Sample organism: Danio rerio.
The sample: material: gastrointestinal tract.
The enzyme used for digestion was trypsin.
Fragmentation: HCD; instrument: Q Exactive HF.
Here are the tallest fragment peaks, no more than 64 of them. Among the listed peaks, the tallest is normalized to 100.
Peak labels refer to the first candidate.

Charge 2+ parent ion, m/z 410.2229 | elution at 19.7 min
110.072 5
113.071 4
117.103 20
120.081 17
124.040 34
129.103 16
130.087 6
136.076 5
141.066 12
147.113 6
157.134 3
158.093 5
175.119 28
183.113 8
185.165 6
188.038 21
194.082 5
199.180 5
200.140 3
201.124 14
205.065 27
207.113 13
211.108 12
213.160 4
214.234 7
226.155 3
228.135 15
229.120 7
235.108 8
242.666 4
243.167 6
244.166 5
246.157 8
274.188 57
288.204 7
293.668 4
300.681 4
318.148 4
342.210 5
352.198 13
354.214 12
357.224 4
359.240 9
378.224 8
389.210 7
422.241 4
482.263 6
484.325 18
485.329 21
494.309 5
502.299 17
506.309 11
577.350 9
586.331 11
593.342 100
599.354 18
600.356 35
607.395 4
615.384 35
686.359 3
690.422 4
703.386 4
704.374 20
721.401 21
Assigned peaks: y1 +R at 175.119, y2 +V at 274.188, y4 +LD at 502.299, y5 +I at 615.384, b2 +GM(+15.99) at 205.065, b3 +I at 318.148, y1-NH3 at 158.093, b2-CH4SO at 141.066, b5-CH4SO at 482.263, precursor-CH4SO++ at 378.224
What it could be:
#1 GM(+15.99)ILDVR 0.99
Modifications: oxidation on M2 | Elemental formula: C34H62N10O11S | Monoisotopic mass: 818.4320 Da | Precursor error: -0.9 ppm | Intensity explained: 24% | Cleavages seen: 4 of 6 | Protein: Cholesterol 24-hydroxylase (cyp46a1.1, Q504G3) | Position in protein: 226-232 | Neutral mass: 818.431 Da